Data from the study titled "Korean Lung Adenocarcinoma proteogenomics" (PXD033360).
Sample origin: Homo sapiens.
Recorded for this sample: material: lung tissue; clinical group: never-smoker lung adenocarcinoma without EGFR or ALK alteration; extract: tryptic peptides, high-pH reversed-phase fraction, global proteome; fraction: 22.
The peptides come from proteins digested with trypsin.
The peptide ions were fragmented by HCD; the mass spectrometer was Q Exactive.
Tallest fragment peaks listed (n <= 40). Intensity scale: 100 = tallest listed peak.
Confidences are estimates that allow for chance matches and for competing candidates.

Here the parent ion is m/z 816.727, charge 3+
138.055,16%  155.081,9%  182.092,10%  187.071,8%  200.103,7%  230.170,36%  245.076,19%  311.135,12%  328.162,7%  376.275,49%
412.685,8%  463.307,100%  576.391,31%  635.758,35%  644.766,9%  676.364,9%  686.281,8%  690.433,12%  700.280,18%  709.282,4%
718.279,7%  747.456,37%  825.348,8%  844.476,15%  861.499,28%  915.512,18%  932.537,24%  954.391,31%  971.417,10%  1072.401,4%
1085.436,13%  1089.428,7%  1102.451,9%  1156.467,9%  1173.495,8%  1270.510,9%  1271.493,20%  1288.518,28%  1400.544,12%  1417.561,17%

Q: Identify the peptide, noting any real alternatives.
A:
#1 QAQQDRDEMADEVANGNLSK[TMT6plex] (high)

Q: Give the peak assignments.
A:
463.307 y2
376.275 y1
747.456 y5
230.170 cleaved tag
635.758 b11-H2O++
576.391 y3
954.391 b8-NH3
861.499 y6
1288.518 b11
932.537 y7
1271.493 b11-NH3
245.076 internal DE
700.280 b12-H2O++
915.512 y7-NH3
1417.561 b12
844.476 y6-NH3
1085.436 b9-NH3
690.433 y4
311.135 b3-NH3
1400.544 b12-NH3
182.092 b2-H2O
971.417 b8
1102.451 b9
644.766 b11++
1156.467 b10-NH3
1270.510 b11-H2O
412.685 b7-H2O++
187.071 internal AD
1173.495 b10
825.348 b7-NH3
200.103 b2
328.162 b3
709.282 b12++

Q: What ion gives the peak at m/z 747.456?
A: At m/z 747.456: y5, corresponding to the last 5 residues (GNLSK), charge 1+.

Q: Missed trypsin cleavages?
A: Yes; the enzyme missed 1, after R6.

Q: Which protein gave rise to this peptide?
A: Myosin-14 (MYH14, Q7Z406), residues 1722 to 1741.

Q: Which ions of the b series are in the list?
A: b2, b3, b8, b9, b10, b11 and b12.